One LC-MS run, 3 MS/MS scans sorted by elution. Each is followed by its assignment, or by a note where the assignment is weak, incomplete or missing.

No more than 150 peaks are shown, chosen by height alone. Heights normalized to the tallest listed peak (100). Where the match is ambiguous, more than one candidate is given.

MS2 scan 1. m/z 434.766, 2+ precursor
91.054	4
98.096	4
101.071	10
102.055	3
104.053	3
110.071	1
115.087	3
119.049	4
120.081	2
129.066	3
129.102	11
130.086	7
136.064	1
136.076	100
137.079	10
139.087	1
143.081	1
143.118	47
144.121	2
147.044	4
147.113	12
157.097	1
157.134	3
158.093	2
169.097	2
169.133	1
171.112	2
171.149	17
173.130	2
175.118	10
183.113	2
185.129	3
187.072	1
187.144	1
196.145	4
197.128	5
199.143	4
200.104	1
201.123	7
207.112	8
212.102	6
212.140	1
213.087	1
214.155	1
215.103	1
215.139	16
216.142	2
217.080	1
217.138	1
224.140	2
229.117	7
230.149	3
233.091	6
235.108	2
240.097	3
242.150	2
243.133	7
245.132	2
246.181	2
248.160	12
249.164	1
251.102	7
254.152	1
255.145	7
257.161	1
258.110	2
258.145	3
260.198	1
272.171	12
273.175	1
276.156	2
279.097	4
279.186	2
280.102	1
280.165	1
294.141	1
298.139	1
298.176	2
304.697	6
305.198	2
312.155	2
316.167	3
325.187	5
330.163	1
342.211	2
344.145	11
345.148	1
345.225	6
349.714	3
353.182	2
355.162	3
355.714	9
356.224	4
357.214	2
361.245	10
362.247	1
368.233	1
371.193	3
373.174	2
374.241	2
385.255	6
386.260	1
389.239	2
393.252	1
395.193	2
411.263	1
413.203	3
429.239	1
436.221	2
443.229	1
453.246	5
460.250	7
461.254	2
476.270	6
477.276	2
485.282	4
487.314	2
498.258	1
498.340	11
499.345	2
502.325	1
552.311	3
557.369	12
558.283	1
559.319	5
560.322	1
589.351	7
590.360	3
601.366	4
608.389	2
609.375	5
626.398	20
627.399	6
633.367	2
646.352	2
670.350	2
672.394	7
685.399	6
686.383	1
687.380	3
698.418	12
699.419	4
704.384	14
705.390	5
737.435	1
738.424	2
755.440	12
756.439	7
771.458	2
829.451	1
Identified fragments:
101.071 → immonium Q
102.055 → immonium E
158.093 → y1-NH3
175.118 → y1
215.139 → a2
216.142 → a2 isotope
243.133 → b2
255.145 → y2-NH3
272.171 → y2
273.175 → y2 isotope
353.182 → b3-H2O
368.233 → y3-NH3
371.193 → b3
385.255 → y3
386.260 → y3 isotope
498.340 → y4
499.345 → y4 isotope
609.375 → y5-NH3
626.398 → y5
627.399 → y5 isotope
737.435 → y6-H2O
755.440 → y6
756.439 → y6 isotope
Potential peptides:
- IEQILPR, 98%
Theoretical neutral mass: 867.5178 Da
Explained intensity: 20%

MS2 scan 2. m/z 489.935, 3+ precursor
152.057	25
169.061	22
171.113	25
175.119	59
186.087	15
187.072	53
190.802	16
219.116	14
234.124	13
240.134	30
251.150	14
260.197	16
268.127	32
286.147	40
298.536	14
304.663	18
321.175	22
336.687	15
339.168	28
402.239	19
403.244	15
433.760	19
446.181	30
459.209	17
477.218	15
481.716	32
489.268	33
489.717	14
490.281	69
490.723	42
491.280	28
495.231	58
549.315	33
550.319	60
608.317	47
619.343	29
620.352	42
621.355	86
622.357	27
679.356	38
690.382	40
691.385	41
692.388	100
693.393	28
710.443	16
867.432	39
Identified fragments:
186.087 → int(GAG)
304.663 → b7++
321.175 → y3
336.687 → y7-H2O++
477.218 → b6-H2O
495.231 → b6
608.317 → b7
619.343 → y6
679.356 → b8
690.382 → y7
Potential peptides:
- HGAGTALAVAANISSK, 90%
Theoretical neutral mass: 1466.7841 Da
Explained intensity: 20%

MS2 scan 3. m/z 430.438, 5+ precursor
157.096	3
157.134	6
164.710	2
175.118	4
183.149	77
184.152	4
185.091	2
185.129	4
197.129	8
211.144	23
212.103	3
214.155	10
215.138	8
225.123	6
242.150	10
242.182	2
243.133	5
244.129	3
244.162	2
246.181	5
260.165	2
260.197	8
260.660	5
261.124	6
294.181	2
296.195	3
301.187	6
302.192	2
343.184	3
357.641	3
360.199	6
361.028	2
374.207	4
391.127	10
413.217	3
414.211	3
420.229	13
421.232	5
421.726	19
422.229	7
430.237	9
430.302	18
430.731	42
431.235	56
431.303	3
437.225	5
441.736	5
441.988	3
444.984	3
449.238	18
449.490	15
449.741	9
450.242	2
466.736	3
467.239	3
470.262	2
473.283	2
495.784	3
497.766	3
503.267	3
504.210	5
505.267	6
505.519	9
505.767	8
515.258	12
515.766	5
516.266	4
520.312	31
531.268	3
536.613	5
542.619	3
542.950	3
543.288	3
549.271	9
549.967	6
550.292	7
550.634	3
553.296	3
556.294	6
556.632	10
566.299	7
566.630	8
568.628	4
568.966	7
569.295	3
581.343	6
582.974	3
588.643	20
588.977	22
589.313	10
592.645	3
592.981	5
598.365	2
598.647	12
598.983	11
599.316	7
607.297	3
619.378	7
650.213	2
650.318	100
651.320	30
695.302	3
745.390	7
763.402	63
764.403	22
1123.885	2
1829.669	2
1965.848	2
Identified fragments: -
Potential peptides: unknown

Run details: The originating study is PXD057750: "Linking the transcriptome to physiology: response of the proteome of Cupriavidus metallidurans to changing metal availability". Derived from Cupriavidus metallidurans CH34. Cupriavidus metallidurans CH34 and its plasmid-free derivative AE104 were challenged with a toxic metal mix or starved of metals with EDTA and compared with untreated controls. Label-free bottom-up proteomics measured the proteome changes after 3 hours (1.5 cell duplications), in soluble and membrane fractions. Sample details: medium: Tris-buffered mineral salt medium with sodium gluconate. Digest: trypsin. Data were collected with HCD fragmentation on Orbitrap Exploris 480.